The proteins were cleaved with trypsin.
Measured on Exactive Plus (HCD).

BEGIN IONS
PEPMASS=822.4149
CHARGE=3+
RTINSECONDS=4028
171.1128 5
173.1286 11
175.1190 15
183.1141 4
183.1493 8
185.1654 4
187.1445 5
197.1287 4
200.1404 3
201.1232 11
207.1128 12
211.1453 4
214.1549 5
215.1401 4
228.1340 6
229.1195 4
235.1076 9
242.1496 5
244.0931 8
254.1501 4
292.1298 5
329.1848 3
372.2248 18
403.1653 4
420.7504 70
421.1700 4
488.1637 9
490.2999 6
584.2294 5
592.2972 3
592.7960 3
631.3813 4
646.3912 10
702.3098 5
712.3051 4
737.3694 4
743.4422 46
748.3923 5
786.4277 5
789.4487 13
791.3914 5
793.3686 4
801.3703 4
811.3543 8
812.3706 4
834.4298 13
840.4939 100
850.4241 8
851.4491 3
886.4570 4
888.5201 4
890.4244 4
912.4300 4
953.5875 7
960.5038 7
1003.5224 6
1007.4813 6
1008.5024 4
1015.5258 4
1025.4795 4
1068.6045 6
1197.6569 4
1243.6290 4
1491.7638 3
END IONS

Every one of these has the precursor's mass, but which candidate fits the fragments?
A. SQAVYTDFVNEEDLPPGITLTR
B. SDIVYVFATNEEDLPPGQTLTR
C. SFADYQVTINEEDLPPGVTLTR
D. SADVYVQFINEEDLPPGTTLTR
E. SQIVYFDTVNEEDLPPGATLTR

SFADYQVTINEEDLPPGVTLTR, labeled C.

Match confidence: firm, 99%
Labelled peaks:
175.12,y1
490.30,y4
646.39,y6
743.44,y7
372.22,y7^2
840.49,y8
420.75,y8^2
953.59,y9
1068.60,y10
1197.66,y11
235.11,b2
421.17,b4
584.23,b5
712.31,b6
811.35,b7
1025.48,b9
403.17,b4-18
1007.48,b9-18
207.11,a2
173.13,internal VT-28
183.11,internal VT-18
183.15,internal LP-28
187.14,internal TI-28
197.13,internal TI-18
200.14,internal QV-28
201.12,internal VT
211.15,internal LP
215.14,internal TI
228.13,internal QV
229.12,internal DL
244.09,internal NE
254.15,internal PGV
292.13,internal YQ
329.18,internal QVT
488.16,internal NEED